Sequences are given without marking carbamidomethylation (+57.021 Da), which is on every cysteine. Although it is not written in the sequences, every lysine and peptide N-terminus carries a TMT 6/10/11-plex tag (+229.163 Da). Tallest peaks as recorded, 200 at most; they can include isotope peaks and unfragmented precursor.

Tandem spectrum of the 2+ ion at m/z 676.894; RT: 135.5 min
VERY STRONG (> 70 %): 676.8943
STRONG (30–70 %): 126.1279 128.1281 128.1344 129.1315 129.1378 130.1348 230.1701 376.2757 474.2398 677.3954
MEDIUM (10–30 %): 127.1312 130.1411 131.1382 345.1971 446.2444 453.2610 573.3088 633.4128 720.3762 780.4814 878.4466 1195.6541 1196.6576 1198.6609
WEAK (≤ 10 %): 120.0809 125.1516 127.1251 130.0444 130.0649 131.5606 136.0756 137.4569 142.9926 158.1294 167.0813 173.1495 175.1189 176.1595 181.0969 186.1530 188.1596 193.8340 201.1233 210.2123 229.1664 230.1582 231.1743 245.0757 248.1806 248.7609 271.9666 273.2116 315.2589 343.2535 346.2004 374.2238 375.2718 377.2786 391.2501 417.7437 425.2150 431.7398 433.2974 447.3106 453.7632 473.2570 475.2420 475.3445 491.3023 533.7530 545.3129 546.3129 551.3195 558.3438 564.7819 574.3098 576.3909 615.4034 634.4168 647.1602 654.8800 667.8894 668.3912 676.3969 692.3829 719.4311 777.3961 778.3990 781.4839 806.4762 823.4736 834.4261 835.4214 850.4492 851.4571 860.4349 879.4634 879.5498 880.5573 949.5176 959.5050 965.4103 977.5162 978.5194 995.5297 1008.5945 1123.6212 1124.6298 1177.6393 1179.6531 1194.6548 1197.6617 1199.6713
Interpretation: DEVFGTVK
Certainty: 0.99
Modified residues: only the fixed ones; Calculated monoisotopic mass: 1351.7753 Da; Intensity explained: 82%
Marked peaks:
* 376.2757 = y(1)
* 475.3445 = y(2)
* 576.3909 = y(3)
* 633.4128 = y(4)
* 780.4814 = y(5)
* 879.5498 = y(6)
* 1008.5945 = y(7)
* 345.1971 = b(1)
* 474.2398 = b(2)
* 573.3088 = b(3)
* 720.3762 = b(4)
* 777.3961 = b(5)
* 878.4466 = b(6)
* 977.5162 = b(7)
* 615.4034 = y(4)-H2O
* 860.4349 = b(6)-H2O
* 959.5050 = b(7)-H2O
* 446.2444 = a(2)
* 545.3129 = a(3)
* 692.3829 = a(4)
* 850.4492 = a(6)
* 949.5176 = a(7)
* 667.8894 = precursor-H2O^2+
* 676.8943 = precursor^2+
* 201.1233 = int TV
* 120.0809 = imm. F
* 230.1701 = whole tag
* 126.1279 = reporter
* 127.1251 = reporter
* 127.1312 = reporter
* 128.1281 = reporter
* 128.1344 = reporter
* 129.1315 = reporter
* 129.1378 = reporter
* 130.1348 = reporter
* 130.1411 = reporter
* 131.1382 = reporter
* 231.1743 = whole tag 13C
* 346.2004 = b(1) 13C
* 377.2786 = y(1) 13C
* 475.2420 = b(2) 13C
* 546.3129 = a(3) 13C
* 574.3098 = b(3) 13C
* 634.4168 = y(4) 13C
* 668.3912 = precursor-H2O^2+ 13C
* 677.3954 = precursor^2+ 13C
* 778.3990 = b(5) 13C
* 781.4839 = y(5) 13C
* 851.4571 = a(6) 13C
* 880.5573 = y(6) 13C
* 978.5194 = b(7) 13C

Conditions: The biological material was derived from Homo sapiens. Sample conditions: material: lung tissue; clinical group: never-smoker lung adenocarcinoma without EGFR or ALK alteration; extract: tryptic peptides, high-pH reversed-phase fraction, global proteome; fraction: 14. The proteins underwent trypsin digestion. The instrument was Q Exactive, and the fragmentation method was HCD.